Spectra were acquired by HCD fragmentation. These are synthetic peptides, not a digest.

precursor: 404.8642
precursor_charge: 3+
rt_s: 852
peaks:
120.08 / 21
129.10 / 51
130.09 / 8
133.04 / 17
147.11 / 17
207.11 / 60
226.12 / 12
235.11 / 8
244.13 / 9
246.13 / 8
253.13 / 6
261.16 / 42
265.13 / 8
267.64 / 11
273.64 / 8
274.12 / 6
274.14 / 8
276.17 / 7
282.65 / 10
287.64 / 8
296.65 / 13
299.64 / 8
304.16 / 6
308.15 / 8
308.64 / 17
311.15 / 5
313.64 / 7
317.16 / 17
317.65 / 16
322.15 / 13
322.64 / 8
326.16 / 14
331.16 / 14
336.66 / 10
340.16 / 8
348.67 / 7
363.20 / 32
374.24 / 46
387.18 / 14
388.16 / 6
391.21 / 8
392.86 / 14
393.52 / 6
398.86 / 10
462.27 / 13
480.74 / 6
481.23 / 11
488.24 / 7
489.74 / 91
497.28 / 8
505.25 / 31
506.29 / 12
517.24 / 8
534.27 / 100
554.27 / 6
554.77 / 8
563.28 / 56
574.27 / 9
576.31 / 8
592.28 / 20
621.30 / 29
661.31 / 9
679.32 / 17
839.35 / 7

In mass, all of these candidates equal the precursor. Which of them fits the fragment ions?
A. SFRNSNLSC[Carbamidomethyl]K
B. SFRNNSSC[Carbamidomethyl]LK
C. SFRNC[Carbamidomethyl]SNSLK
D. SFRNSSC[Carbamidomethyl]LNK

D
A count of matched b and y ions gives 11 for A, 7 for B, 7 for C and 18 for D.

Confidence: 0.99
Matched peaks:
m/z 120.08: Imm-F
m/z 129.10: y_1-H2O+
m/z 130.09: y_1-NH3+
m/z 133.04: Imm-C(cam)
m/z 147.11: y_1+
m/z 207.11: a_2+
m/z 235.11: b_2+
m/z 244.13: y_2-NH3+
m/z 246.13: internal C[Carbamidomethyl]L-CO
m/z 253.13: b_4++
m/z 261.16: y_2+
m/z 267.64: y_4++
m/z 274.12: internal C[Carbamidomethyl]L
m/z 287.64: b_5-H2O++
m/z 296.65: b_5++
m/z 311.15: y_5++
m/z 331.16: b_6-H2O++
m/z 340.16: b_6++
m/z 374.24: y_3+
m/z 388.16: internal C[Carbamidomethyl]LN
m/z 391.21: b_3+
m/z 398.86: parent-H2O+++
m/z 480.74: y_8-H2O++
m/z 481.23: y_8-NH3++
m/z 489.74: y_8++
m/z 505.25: b_4+
m/z 517.24: y_4-NH3+
m/z 534.27: y_4+
m/z 554.27: y_9-H2O++
m/z 554.77: y_9-NH3++
m/z 563.28: y_9++
m/z 574.27: b_5-H2O+
m/z 592.28: b_5+
m/z 621.30: y_5+
m/z 661.31: b_6-H2O+
m/z 679.32: b_6+
m/z 839.35: b_7+